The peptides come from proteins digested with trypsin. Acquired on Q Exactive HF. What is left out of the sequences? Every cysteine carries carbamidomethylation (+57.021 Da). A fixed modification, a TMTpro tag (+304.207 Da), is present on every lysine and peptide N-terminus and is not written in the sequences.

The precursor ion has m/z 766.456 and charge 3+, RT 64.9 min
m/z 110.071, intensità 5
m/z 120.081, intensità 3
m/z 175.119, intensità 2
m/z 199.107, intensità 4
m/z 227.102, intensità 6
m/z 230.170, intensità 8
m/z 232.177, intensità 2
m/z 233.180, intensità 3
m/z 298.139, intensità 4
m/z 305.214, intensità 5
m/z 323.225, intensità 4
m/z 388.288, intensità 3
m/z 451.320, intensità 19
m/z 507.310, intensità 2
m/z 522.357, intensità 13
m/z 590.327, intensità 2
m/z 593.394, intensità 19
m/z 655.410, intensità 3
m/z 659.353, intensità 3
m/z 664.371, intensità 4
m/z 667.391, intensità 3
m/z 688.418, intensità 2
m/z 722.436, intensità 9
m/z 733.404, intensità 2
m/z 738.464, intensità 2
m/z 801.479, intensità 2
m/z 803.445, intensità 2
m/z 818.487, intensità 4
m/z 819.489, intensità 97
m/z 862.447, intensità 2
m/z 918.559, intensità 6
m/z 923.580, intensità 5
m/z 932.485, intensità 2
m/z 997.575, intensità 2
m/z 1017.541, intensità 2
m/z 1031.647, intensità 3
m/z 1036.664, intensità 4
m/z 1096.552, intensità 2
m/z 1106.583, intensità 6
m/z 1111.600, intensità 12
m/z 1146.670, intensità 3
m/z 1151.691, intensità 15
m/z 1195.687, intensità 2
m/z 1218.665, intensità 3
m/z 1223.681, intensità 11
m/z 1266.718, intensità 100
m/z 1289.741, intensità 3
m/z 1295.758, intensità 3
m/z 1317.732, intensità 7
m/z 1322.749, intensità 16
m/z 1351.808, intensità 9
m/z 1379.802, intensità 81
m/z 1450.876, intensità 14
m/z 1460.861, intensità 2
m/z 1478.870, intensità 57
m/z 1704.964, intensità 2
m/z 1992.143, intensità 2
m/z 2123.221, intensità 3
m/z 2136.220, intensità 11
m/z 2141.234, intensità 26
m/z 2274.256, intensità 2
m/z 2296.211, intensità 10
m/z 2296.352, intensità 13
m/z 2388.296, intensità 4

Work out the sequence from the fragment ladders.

Taking the precursor at m/z 766.456 with its charge of 3+, we get a neutral mass of 2296.346 Da.

Stepping through the y ions from the C-terminus, beginning from water plus a proton (19.018):
y1 451.320: +432.302 = K(+304.21)
y2 522.357: +71.037 = A
y3 593.394: +71.037 = A
y4 722.436: +129.042 = E
y5 819.489: +97.053 = P
y6 918.559: +99.070 = V
y7 1031.647: +113.088 = L/I
y8 1146.670: +115.023 = D
Whole peptide (MH+) minus the last y ion: 1150.68 = a stretch that the mass alone does not identify

b ladder, starting at 1.007 for a proton, read from the N-terminus:
b ion 923.580: +922.573 = perhaps K(+304.21) + W, after taking off the terminal +304.21 (order unknown)
b ion 1036.664: +113.084 = L/I
b ion 1151.691: +115.027 = D
b ion 1266.718: +115.027 = D
b ion 1379.802: +113.084 = L/I
b ion 1478.870: +99.068 = V
b ion 1704.964: +226.094 = perhaps E + P (order unknown)
The last b ion falls 574.38 short of MH+ minus water, which corresponds to a stretch that the mass alone does not identify

So far the sequence reads <gap 922.573>LDDLVPEAAK, with masses in place of the unread parts. Leu and Ile weigh the same, so both are written L.

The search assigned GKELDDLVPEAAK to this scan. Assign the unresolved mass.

(tmtpro)-GK(tmtpro)E weighs 922.573, for the gap of 922.573.
Whole peptide: calculated 2296.346 Da, measured 2296.346.

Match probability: 99%
Annotation:
451.32 y1
522.36 y2
593.39 y3
722.44 y4
819.49 y5
918.56 y6
1031.65 y7
1146.67 y8
923.58 b3
1036.66 b4
1151.69 b5
1266.72 b6
1379.80 b7
1478.87 b8
1704.96 b10
801.48 y5-H2O
1460.86 b8-H2O
1351.81 a7
1450.88 a8
199.11 PE-CO internal
227.10 PE internal
298.14 PEA internal
305.21 intact tag